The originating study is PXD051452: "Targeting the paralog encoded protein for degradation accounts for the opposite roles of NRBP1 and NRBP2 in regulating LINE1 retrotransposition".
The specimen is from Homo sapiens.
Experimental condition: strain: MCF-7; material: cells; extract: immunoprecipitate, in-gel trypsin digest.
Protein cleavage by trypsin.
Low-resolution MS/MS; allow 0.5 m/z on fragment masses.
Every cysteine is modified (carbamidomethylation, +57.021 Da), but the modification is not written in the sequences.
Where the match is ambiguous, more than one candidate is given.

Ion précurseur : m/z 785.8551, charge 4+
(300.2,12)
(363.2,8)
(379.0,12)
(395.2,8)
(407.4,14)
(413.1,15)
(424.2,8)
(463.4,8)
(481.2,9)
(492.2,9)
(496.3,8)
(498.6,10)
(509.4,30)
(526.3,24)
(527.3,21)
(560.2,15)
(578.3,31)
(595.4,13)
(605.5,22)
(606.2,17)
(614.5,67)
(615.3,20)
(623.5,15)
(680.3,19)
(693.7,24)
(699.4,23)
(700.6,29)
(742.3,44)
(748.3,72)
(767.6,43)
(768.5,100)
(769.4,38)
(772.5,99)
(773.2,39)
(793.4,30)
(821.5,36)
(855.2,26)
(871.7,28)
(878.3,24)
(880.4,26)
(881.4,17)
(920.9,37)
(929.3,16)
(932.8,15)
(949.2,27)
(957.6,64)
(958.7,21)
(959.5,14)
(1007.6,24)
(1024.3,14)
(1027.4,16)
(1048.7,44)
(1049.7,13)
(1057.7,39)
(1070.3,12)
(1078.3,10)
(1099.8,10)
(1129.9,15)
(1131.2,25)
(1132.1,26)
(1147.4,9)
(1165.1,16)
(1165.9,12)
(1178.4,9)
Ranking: unassigned
Measured neutral mass: 3139.391 Da